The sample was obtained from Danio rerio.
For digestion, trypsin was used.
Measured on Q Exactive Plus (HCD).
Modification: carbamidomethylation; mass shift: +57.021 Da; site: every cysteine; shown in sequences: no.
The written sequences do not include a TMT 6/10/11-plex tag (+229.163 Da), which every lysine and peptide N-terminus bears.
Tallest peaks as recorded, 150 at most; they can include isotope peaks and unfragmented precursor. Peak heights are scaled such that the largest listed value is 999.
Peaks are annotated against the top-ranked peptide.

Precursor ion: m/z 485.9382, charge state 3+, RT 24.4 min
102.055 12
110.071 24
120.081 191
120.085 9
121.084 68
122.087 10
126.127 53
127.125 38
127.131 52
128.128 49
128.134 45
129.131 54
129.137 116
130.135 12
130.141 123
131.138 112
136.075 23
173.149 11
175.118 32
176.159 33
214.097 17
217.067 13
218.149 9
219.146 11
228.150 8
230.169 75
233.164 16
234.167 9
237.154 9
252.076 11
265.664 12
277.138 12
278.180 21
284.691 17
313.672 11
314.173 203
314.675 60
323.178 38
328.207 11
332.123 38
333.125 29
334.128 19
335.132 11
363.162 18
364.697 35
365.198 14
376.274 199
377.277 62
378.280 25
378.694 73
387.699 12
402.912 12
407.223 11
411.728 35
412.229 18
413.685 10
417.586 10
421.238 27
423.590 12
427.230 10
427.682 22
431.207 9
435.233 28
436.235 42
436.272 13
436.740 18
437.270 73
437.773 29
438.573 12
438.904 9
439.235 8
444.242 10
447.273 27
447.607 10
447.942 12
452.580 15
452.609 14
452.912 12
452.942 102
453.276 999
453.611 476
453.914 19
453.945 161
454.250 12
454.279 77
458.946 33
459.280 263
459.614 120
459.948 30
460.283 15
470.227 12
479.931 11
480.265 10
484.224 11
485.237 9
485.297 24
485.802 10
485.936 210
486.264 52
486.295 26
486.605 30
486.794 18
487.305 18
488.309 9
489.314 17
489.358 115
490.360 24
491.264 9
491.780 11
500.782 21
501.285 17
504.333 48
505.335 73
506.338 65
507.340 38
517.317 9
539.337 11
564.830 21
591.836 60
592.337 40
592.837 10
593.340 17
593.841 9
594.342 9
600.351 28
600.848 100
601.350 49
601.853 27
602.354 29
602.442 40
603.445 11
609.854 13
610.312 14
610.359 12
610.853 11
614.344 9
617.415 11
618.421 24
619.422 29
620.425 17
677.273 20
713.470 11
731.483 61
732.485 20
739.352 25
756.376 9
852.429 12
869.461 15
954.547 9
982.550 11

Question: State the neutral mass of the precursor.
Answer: The neutral mass is 1454.793 Da, from (m/z − 1.00728) × 3.

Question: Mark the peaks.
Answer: y(1) +K = 376.274, y(2) +I = 489.358, y(3) +I = 602.442, y(4) +E = 731.483, b(2)^2 +S[Phospho]R = 277.138, b(4)^2 +GD = 363.162, b(5)^2 +E = 427.682, b(6)^2 +I = 484.224, y(4)-H2O = 713.470, b(2)-H3PO4^2 = 228.150, b(4)-H3PO4^2 = 314.173, b(5)-H3PO4 = 756.376, b(5)-H3PO4^2 = 378.694, b(6)-H3PO4 = 869.461, b(6)-H3PO4^2 = 435.233, b(7)-H3PO4 = 982.550, b(7)-H3PO4^2 = 491.780, p-H3PO4^3 = 453.276, p-H2O^3 = 479.931, p^3 = 485.936, Imm-E = 102.055, cleaved tag = 230.169, tag reporter = 126.127, tag reporter = 127.125, tag reporter = 127.131, tag reporter = 128.128, tag reporter = 128.134, tag reporter = 129.131, tag reporter = 129.137, tag reporter = 130.135, tag reporter = 130.141, tag reporter = 131.138, b(4)-H3PO4^2+i = 314.675, y(1)+i = 377.277, y(1)+2i = 378.280, p-H3PO4^3+i = 453.611, p-H3PO4^3+2i = 453.945, p-H3PO4^3+3i = 454.279, p-H2O^3+i = 480.265, y(2)+i = 490.360, y(3)+i = 603.445, y(4)+i = 732.485

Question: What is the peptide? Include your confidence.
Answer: S[Phospho]RGDEIIK
How sure: almost certain

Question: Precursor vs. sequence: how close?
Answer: The mass error is +1.9 ppm, as the calculated m/z is 485.9373.

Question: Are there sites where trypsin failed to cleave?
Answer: 1 (after R2).

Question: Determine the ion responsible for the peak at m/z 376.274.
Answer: The ion y(1) accounts for m/z 376.274: the last residue (K), charge 1+.

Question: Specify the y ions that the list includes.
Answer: y1, y2, y3 and y4.